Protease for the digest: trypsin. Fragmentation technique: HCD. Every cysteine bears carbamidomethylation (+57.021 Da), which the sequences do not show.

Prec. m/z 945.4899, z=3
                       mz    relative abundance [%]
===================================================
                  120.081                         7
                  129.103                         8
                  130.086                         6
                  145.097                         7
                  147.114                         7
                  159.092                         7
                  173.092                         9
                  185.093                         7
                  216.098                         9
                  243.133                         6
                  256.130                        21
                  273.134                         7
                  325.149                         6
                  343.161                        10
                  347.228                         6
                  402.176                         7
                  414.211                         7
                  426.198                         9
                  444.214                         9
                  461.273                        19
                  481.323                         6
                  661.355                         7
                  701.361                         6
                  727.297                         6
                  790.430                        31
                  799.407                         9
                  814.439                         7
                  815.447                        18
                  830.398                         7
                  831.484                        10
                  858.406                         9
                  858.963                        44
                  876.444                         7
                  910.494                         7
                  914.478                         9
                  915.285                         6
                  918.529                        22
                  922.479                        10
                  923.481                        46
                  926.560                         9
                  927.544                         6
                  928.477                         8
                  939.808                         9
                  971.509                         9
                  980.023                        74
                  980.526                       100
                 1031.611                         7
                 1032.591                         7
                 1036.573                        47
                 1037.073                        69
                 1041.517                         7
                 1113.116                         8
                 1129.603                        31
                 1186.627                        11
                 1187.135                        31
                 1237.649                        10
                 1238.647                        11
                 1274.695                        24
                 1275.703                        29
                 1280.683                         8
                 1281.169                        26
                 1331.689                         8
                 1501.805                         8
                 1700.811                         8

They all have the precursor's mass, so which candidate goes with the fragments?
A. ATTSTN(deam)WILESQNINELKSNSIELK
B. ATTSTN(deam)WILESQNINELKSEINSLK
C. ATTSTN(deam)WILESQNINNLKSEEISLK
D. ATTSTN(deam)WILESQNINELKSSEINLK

B, which is ATTSTN(deam)WILESQNINELKSEINSLK. Matched b and y ion counts: 17 for A, 19 for B, 15 for C and 17 for D.

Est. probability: 90%
Runners-up: ATTSTNWILESQNINELKSEINSLK isolated at M+1 - 10%
Marked peaks (best match):
980.53: y17^2+ M+1
980.02: y17^2+
1037.07: y18^2+ M+1
1036.57: y18^2+
923.48: y16^2+
858.96: y15^2+
790.43: y7
1129.60: y19^2+
1187.14: y20^2+
1275.70: y11 M+1
1281.17: y22^2+
1274.70: y11
918.53: y8
256.13: b3-H2O
461.27: y4
815.45: y14^2+
1237.65: y21^2+
343.16: b4-H2O
216.10: SQ internal
914.48: y16-H2O^2+
444.21: b5-H2O
173.09: b2
971.51: y17-NH3^2+
858.41: b8-H2O
939.81: prec-NH3^3+
1331.69: y23^2+
129.10: y1-H2O
1501.81: y13
1031.61: y9
145.10: a2
159.09: W immonium
147.11: y1
347.23: y3
243.13: LE internal
130.09: y1-NH3